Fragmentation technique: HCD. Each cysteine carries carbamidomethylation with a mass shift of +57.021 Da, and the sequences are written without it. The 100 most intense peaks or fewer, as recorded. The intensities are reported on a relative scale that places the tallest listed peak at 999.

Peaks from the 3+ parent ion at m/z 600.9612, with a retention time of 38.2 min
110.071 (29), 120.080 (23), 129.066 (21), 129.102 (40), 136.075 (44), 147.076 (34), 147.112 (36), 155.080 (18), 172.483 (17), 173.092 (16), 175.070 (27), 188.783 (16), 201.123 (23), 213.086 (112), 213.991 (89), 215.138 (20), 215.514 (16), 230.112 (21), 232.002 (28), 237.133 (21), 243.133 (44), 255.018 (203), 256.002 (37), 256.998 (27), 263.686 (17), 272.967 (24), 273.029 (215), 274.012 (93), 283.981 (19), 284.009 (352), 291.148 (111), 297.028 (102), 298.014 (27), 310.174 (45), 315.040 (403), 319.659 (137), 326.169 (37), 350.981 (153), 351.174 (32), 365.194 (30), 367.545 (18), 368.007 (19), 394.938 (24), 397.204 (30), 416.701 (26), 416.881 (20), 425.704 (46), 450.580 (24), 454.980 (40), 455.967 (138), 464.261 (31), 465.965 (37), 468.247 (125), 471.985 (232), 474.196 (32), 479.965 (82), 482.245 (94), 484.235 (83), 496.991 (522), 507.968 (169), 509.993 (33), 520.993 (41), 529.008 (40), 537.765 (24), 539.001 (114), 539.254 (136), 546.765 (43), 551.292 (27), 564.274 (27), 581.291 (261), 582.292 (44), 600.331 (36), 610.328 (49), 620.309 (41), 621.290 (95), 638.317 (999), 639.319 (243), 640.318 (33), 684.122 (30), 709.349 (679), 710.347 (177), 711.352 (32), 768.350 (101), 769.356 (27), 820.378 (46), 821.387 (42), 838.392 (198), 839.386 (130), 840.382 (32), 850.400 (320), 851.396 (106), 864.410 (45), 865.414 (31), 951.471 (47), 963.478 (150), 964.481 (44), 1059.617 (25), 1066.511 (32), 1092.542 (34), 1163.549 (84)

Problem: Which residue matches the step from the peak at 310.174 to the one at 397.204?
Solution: The separation is 87.030, consistent with serine (S) at residue mass 87.032.

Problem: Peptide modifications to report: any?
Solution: No, none to report.

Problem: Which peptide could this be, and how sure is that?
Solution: SSLNHVPDLEAGPSSYK (firm)

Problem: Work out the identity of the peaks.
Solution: 147.112: y1+ +K, 310.174: y2+ +Y, 397.204: y3+ +S, 484.235: y4+ +S, 581.291: y5+ +P, 291.148: y5++, 319.659: y6++ +G, 709.349: y7+ +A, 838.392: y8+ +E, 951.471: y9+ +L, 1066.511: y10+ +D, 175.070: b2+ +SS, 539.254: b5+ +LNH, 638.317: b6+ +V, 850.400: b8+ +PD, 425.704: b8++, 963.478: b9+ +L, 482.245: b9++, 1092.542: b10+ +E, 546.765: b10++, 1163.549: b11+ +A, 129.102: y1-H2O+, 820.378: y8-H2O+, 620.309: b6-H2O+, 621.290: b6-NH3+, 416.701: b8-H2O++, 537.765: b10-H2O++, 147.076: a2+, 610.328: a6+, 129.066: int. AG, 155.080: int. GP, 201.123: int. SL, 213.086: int. PD, 215.138: int. LE-CO, 237.133: int. HV, 243.133: int. LE, 326.169: int. PDL, 351.174: int. NHV, 365.194: int. LNH, 464.261: int. LNHV, 110.071: Imm-H, 136.075: Imm-Y, 582.292: y5+ isotope, 639.319: b6+ isotope, 640.318: b6+ 2nd isotope, 710.347: y7+ isotope, 711.352: y7+ 2nd isotope, 821.387: y8-H2O+ isotope, 851.396: b8+ isotope, 964.481: b9+ isotope